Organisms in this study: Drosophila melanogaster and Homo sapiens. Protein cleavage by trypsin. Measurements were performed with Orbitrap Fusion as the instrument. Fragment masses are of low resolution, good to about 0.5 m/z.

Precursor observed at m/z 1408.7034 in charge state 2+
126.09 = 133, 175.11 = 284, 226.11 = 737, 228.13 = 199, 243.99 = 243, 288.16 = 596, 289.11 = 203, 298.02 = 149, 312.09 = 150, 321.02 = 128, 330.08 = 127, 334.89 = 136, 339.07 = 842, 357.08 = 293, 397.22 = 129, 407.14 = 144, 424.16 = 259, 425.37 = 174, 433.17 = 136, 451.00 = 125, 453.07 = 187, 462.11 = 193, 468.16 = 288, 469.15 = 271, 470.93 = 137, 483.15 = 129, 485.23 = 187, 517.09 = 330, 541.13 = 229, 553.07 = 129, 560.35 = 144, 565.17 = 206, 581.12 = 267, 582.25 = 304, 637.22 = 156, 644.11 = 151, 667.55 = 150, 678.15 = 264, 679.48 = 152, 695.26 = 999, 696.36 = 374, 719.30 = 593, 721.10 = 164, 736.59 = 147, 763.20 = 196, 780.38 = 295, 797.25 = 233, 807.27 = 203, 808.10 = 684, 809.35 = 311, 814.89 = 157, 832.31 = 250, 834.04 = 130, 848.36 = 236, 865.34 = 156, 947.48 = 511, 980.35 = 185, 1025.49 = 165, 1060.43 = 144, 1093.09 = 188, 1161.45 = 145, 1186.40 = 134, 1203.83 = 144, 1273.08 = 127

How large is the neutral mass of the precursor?
That works out to 2815.392 Da: (m/z − 1.00728) × 2.

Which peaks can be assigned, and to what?
| m/z | ion |
|---|---|
| 175.11 | y(1)+ +R |
| 288.16 | y(2)+ +L |
| 517.09 | y(4)+ +ND |
| 719.30 | y(6)+ +SD |
| 832.31 | y(7)+ +L |
| 947.48 | y(8)+ +D |
| 1060.43 | y(9)+ +I |
| 1161.45 | y(10)+ +T |
| 834.04 | y(14)++ |
| 339.07 | b(3)+ +IPQ |
| 581.12 | b(5)+ +IE |
| 695.26 | b(6)+ +N |
| 808.10 | b(7)+ +L |
| 865.34 | b(8)+ +G |
| 321.02 | b(3)-H2O+ |
| 678.15 | b(6)-NH3+ |
| 848.36 | b(8)-NH3+ |
| 424.16 | a(4)+ |
| 780.38 | a(7)+ |
| 696.36 | b(6)+ iso1 |

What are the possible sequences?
{"IPQIENLGATLDQFDTIDLSDNDLR": 0.99}

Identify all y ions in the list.
y1, y2, y4, y6, y7, y8, y9, y10 and y14.

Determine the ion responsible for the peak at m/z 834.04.
What appears at m/z 834.04 is y(14)++, namely the last 14 residues (DQFDTIDLSDNDLR), charge 2+.

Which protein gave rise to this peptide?
Probable U2 small nuclear ribonucleoprotein A' (U2A, Q9V4Q8, Drosophila melanogaster), residues 31 to 55.

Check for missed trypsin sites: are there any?
Missed sites: 0.